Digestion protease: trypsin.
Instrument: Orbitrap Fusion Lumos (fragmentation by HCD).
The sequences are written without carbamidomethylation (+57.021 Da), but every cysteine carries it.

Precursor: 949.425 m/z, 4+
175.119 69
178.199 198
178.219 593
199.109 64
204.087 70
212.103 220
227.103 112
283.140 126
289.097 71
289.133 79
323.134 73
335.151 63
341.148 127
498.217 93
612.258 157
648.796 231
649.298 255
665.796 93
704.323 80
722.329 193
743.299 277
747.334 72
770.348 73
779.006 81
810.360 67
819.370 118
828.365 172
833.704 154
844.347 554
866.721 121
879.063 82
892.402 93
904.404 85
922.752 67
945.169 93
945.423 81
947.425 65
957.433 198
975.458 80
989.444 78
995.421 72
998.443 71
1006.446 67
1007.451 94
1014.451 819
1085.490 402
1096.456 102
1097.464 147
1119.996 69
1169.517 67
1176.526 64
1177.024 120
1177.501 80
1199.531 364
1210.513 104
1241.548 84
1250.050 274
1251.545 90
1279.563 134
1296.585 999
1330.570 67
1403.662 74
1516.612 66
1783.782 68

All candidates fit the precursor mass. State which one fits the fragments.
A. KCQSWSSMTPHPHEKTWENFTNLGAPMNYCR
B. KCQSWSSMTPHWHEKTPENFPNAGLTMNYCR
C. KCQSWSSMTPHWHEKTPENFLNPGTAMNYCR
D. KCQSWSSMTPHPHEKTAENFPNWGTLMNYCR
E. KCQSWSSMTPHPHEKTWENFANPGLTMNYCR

The answer is B, KCQSWSSMTPHWHEKTPENFPNAGLTMNYCR. Matched b and y ions by option: 17 for A, 25 for B, 20 for C, 13 for D and 20 for E.

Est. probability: 0.99
Ion assignments:
m/z 1296.59: y11
m/z 1014.45: y8
m/z 844.35: y6
m/z 1085.49: y9
m/z 1199.53: y10
m/z 743.30: y5
m/z 1250.05: b20 2+
m/z 649.30: y11 2+ iso1
m/z 648.80: y11 2+
m/z 212.10: internal PN
m/z 957.43: y7
m/z 722.33: y12 2+
m/z 612.26: y4
m/z 833.70: b20 3+
m/z 1279.56: y11-NH3
m/z 341.15: internal PEN
m/z 283.14: internal PNA
m/z 1177.02: b19 2+ iso1
m/z 227.10: internal PE
m/z 1096.46: b9
m/z 665.80: b11 2+
m/z 945.17: precursor-NH3 4+
m/z 498.22: y3
m/z 892.40: y15 2+
m/z 1241.55: b20-NH3 2+
m/z 945.42: precursor-NH3 4+ iso1
m/z 289.13: b2
m/z 770.35: y13-H2O 2+
m/z 323.13: internal PEN-H2O
m/z 995.42: b8
m/z 289.10: internal CQ
m/z 175.12: y1
m/z 1783.78: y15
m/z 1169.52: y29 3+
m/z 1006.45: b16 2+
m/z 1330.57: b11
m/z 947.43: b15-NH3 2+
m/z 1176.53: b19 2+
m/z 199.11: internal TP
m/z 335.15: y2